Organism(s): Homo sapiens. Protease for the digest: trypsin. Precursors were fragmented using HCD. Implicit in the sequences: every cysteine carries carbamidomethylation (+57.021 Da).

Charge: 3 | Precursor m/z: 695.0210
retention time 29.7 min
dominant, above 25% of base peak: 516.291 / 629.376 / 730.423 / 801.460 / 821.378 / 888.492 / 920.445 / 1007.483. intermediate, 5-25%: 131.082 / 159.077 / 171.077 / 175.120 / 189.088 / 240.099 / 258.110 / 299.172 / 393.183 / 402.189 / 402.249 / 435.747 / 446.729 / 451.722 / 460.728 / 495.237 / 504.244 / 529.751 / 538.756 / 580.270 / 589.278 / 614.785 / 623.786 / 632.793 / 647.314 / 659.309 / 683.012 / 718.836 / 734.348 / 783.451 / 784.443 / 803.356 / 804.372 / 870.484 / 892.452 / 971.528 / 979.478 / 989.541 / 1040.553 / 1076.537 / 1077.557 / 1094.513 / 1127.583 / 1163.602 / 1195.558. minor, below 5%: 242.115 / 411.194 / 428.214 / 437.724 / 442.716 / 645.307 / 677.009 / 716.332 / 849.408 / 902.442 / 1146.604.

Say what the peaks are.
730.423 → y7
801.460 → y8
888.492 → y9
516.291 → y5
920.445 → b10
629.376 → y6
821.378 → b9
1007.483 → b11
989.541 → y10
402.249 → y4
504.244 → b11^2
892.452 → a10
1163.602 → y12
451.722 → b10-H2O^2
870.484 → y9-H2O
159.077 → b2
1094.513 → b12
175.120 → y1
171.077 → internal TS-H2O
632.793 → b14-H2O^2
131.082 → a2
734.348 → b8
783.451 → y8-H2O
538.756 → b12-H2O^2
589.278 → b13-H2O^2
495.237 → b11-H2O^2
435.747 → y9-H2O^2
460.728 → b10^2
1195.558 → b13
402.189 → b9-H2O^2
647.314 → b7
718.836 → b16-H2O^2
971.528 → y10-H2O
189.088 → internal TS
979.478 → a11
411.194 → b9^2
902.442 → b10-H2O
716.332 → b8-H2O

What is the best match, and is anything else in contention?
SAGSRTSSSVSSTSATINGGLR, 99%

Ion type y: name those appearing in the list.
y1, y4, y5, y6, y7, y8, y9, y10 and y12.